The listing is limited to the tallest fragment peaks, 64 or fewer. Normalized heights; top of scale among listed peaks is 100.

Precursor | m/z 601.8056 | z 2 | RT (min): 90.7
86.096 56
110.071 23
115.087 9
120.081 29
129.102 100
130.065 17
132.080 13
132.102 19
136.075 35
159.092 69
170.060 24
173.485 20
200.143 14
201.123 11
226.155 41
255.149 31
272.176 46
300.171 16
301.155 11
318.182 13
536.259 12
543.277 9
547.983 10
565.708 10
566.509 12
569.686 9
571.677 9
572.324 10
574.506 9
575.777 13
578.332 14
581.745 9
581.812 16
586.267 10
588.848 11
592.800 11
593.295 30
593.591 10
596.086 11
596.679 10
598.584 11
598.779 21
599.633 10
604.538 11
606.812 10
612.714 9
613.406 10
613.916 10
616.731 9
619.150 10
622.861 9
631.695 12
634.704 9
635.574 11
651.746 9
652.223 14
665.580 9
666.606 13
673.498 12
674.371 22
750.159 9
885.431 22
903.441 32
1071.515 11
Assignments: 159.092 -> imm. W; 86.096 -> imm. L/I; 272.176 -> a2; 903.441 -> y7; 593.295 -> precursor-NH3++; 674.371 -> y5; 885.431 -> b7; 132.102 -> y1; 300.171 -> b2; 318.182 -> y2; 536.259 -> b8++; 592.800 -> precursor-H2O++; 1071.515 -> b8; 543.277 -> PKMW internal
Suggested sequence: WLDNPKMWL
Conf.: 0.99
Modified residues: none
Matched intensity: 32%
Cleavages seen: 4 of 8
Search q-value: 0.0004
Source protein: Zinc finger protein 605 (ZNF605, Q86T29)
Location: 48-56
Measured neutral mass: 1201.597 Da
Order not fixed by the main ion series: W1-L2, D3-N4, P5-M7

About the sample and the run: Origin (species): Homo sapiens. Experimental condition: run type: fraction series; strain: SK-N-MC expressing HLA-A*02:01; material: cells; health: Ewing sarcoma; treatment: interferon gamma; dose: 100 IU/mL; time: 24 h; extract: HLA class I peptides (bb7.2 immunoprecipitation); fraction: 8. The analysis was done without digesting the sample with a protease. The spectra come from Orbitrap Fusion, and fragmentation was by HCD.